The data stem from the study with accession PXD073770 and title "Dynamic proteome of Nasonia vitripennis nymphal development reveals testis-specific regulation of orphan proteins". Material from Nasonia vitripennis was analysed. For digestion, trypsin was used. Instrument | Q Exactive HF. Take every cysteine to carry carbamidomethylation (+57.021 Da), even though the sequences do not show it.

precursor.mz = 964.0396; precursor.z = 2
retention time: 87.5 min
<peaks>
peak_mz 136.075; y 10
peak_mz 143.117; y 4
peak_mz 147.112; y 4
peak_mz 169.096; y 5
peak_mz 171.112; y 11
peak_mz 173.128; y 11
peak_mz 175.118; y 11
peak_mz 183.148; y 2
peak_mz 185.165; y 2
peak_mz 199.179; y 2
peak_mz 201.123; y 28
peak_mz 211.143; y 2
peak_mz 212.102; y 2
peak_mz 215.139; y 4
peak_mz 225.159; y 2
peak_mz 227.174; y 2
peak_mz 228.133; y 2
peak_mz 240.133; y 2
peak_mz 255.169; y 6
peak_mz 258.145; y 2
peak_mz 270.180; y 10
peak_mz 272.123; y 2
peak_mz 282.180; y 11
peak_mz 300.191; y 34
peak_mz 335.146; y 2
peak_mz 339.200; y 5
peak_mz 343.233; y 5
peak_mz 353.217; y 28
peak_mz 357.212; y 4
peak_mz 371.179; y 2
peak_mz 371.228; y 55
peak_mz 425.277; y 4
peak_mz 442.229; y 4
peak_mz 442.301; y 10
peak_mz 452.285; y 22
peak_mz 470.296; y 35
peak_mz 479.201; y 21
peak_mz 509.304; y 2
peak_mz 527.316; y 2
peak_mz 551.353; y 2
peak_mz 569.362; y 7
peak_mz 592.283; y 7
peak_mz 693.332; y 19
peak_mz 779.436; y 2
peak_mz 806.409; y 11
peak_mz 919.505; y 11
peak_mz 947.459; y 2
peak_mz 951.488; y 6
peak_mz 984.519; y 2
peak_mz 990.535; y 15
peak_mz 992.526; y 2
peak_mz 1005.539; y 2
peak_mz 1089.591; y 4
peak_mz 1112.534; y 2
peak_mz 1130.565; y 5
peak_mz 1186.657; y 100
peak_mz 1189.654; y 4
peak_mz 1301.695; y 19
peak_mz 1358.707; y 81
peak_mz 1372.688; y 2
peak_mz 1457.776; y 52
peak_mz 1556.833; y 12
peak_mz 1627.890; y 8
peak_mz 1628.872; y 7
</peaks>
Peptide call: SLVAVVGDPVALLTIGSCR (0.99)
Formula: C84H147N23O26S | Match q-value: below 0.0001 | Protein: RNA helicase (100680149, A0A7M7GCF6) | Residues: 828-846 | Measured neutral mass: 1926.065 Da | Residues whose order the peaks leave open: S1-L2, G16-S17
Assigned peaks:
* 143.117 = int VA-CO
* 171.112 = int VA
* 173.128 = a2
* 175.118 = y1
* 199.179 = int LL-CO
* 201.123 = b2
* 215.139 = int LT
* 227.174 = int LL
* 240.133 = int IGS-H2O
* 258.145 = int IGS
* 270.180 = int VAV
* 272.123 = int VGD
* 282.180 = b3-H2O
* 300.191 = b3
* 335.146 = y2
* 343.233 = a4
* 353.217 = b4-H2O
* 371.228 = b4
* 442.301 = a5
* 452.285 = b5-H2O
* 470.296 = b5
* 479.201 = y4
* 551.353 = b6-H2O
* 569.362 = b6
* 592.283 = y5
* 693.332 = y6
* 806.409 = y7
* 919.505 = y8
* 990.535 = y9
* 1089.591 = y10
* 1186.657 = y11
* 1301.695 = y12
* 1358.707 = y13
* 1457.776 = y14
* 1556.833 = y15
* 1627.890 = y16